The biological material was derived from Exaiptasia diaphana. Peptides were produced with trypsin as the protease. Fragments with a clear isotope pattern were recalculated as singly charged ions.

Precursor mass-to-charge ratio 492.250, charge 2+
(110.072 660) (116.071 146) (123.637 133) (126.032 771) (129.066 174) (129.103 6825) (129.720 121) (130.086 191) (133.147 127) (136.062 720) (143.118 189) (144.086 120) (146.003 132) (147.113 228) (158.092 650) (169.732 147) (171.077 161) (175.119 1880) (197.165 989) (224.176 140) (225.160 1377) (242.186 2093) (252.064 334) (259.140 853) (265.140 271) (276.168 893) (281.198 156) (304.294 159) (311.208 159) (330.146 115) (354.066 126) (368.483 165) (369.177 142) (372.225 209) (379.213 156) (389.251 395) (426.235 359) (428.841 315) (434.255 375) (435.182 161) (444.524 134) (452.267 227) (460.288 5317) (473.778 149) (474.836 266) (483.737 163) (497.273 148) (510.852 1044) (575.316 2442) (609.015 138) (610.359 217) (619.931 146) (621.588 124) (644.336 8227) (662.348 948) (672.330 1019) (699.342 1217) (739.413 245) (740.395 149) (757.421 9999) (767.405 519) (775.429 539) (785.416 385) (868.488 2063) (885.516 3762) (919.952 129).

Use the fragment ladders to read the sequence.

The uncharged mass of the precursor at m/z 492.250 (2+) is 982.485 Da.

y series read C-terminus first; origin at water plus a proton (19.018):
y1 175.119: +156.101 = R
y2 276.168: +101.049 = T
y3 389.251: +113.083 = L/I
y4 460.288: +71.037 = A
y5 575.316: +115.028 = D
From the last y ion up to MH+: 408.18 = an unassigned stretch

Result: <408.18>DALTR, incomplete where a mass is shown. L is written for L/I.

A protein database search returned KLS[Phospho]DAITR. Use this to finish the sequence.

KLS[Phospho] weighs 408.177, for the gap of 408.18.
The whole peptide comes to 982.485 Da, against 982.485 measured.

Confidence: confident, 99%
Peak labels:
175.12 y1
276.17 y2
389.25 y3
460.29 y4
575.32 y5
242.19 b2
158.09 y1-NH3
259.14 y2-NH3
372.23 y3-NH3
644.34 y6-H3PO4
757.42 y7-H3PO4
379.21 y7-H3PO4(2+)
224.18 b2-H2O
225.16 b2-NH3
311.21 b3-H3PO4
426.24 b4-H3PO4
497.27 b5-H3PO4
610.36 b6-H3PO4
483.74 precursor-NH3(2+)